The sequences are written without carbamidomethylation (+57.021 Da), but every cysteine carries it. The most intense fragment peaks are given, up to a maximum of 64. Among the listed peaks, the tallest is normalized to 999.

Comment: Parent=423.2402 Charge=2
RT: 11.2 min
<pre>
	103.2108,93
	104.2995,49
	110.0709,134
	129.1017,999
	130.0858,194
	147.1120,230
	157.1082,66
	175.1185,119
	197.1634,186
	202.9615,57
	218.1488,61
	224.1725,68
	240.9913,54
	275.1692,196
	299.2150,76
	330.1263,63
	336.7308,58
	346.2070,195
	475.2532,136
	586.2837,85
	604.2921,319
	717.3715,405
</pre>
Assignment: KLEEAGAK
P(correct): 99%
PTMs: none
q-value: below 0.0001
Protein match: Large ribosomal subunit protein bL12 (rplL, Q7WRE0)
Residues: 116-123
Species: Bordetella bronchiseptica
Residues whose order the peaks leave open: none
Identified fragments:
y1-H2O 129.10
y7 717.37
y6 604.29
y1 147.11
y3 275.17
y4 346.21
y1-NH3 130.09
y5 475.25
y6-H2O 586.28
b2-H2O 224.17
internal EEA 330.13
y2 218.15

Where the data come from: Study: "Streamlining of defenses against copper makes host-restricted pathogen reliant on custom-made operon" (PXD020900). Organism of origin: Bordetella bronchiseptica. Sample conditions: material: cells; medium: Stainer-Scholte medium. Digestion enzyme: trypsin. Instrument of acquisition: Q Exactive.